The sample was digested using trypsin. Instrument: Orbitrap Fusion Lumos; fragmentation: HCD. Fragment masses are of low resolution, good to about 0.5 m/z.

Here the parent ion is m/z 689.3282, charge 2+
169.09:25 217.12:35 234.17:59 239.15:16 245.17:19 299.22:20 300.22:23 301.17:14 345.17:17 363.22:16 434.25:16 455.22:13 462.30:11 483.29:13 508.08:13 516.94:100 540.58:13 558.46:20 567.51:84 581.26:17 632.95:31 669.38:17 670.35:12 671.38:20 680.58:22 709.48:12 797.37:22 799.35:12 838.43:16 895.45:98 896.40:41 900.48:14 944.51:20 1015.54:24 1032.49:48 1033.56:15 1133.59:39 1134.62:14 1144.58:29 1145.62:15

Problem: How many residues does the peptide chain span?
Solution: It contains 12 residues.

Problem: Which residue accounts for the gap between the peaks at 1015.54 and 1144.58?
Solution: Delta = 129.04; match: glutamate (E) (residue mass 129.04).

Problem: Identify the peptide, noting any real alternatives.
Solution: LMTHGEQFAESK 99%

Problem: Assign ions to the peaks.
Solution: 217.12 a2; 234.17 y2; 245.17 b2; 345.17 y3-18; 363.22 y3; 434.25 y4; 455.22 a4; 483.29 b4; 516.94 y9(2+); 558.46 y10-18(2+); 567.51 y10(2+); 581.26 y5; 632.95 y11(2+); 669.38 b6; 680.58 precursor-18(2+); 709.48 y6; 797.37 b7; 838.43 y7; 895.45 y8; 896.40 y8 M+1; 944.51 b8; 1015.54 b9; 1032.49 y9; 1033.56 y9 M+1; 1133.59 y10; 1134.62 y10 M+1; 1144.58 b10; 1145.62 b10 M+1

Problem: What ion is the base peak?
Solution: The annotation at m/z 516.94 is y9(2+), which stands for the last 9 residues (HGEQFAESK), charge 2+.